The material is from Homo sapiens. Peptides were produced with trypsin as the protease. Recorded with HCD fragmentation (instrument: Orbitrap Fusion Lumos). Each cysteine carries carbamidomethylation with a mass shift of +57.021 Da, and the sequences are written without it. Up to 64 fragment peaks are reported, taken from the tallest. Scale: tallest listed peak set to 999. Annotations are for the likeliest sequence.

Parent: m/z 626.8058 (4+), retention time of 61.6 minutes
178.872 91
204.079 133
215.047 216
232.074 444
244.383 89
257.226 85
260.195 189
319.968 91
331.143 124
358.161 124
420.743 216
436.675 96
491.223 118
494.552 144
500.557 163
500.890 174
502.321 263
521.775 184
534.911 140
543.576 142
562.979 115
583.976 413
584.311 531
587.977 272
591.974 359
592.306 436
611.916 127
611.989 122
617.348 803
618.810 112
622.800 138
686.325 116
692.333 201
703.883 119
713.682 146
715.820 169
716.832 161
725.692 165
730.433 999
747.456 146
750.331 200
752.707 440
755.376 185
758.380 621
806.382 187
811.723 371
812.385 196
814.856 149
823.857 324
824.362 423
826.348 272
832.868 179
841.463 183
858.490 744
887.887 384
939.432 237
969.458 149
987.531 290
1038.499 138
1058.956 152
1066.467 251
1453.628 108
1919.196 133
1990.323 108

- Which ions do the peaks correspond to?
  y6	730.433
y5	617.348
y7	858.490
y20+++	758.380
b2	232.074
b15++ iso1	824.362
b16++	887.887
y21+++	811.723
b15++	823.857
y8	987.531
b8	826.348
y4	502.321
b19++	1066.467
b9	939.432
y7-H2O++	420.743
y18+++	692.333
b14-H2O++	750.331
y2	260.195
y7-NH3	841.463
b13++	715.820
b15-H2O++	814.856
a2	204.079
b3	331.143
int. LDE	358.161

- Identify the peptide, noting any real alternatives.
  ACVVHGSDLKDM(ox)TSEQLDEILK - almost certain

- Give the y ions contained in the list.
  y2, y4, y5, y6, y7, y8, y18, y20 and y21.

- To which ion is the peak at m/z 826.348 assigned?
  The peak at m/z 826.348 is b8: the first 8 residues (ACVVHGSD), charge 1+.